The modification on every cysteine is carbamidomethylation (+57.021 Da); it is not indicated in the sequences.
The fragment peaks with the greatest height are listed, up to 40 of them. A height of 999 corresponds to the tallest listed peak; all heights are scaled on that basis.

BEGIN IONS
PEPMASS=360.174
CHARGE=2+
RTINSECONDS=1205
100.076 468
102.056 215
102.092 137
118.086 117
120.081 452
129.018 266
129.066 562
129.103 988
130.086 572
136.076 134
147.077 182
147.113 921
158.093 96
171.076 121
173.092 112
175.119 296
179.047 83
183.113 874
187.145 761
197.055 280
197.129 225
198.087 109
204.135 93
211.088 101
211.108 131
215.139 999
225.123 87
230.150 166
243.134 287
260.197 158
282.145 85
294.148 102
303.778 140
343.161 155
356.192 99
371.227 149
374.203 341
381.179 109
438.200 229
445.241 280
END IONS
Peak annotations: 147.113 y1+; 294.148 y2+; 381.179 y3+; 438.200 y4+; 211.108 b2+; 282.145 b3+; 129.103 y1-H2O+; 130.086 y1-NH3+; 230.150 y2-CH4SO+; 374.203 y4-CH4SO+; 211.088 y4-NH3++; 445.241 y5-CH4SO+; 183.113 a2+
Likeliest peptide: [-17.0265]-QVAGSM[+15.9949]K
Confidence in the match: 0.99
Alternatives: none
Modified residues: cyclisation to pyroglutamate on the N-terminus and oxidation on M6
Elemental formula: C29H50N8O11S
Monoisotopic mass: 718.3320 Da
Cleavages seen: 5 of 6
From protein: ATP synthase subunit alpha, mitochondrial (blw, P35381)
Position in protein: 427-433
Organism: Drosophila melanogaster
Measured neutral mass: 718.333 Da

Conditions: Material from Drosophila melanogaster was analysed. Conditions of this sample: extract: affinity pull-down. Proteolysis was carried out with trypsin. Mass spectrometer Q Exactive, fragmentation HCD.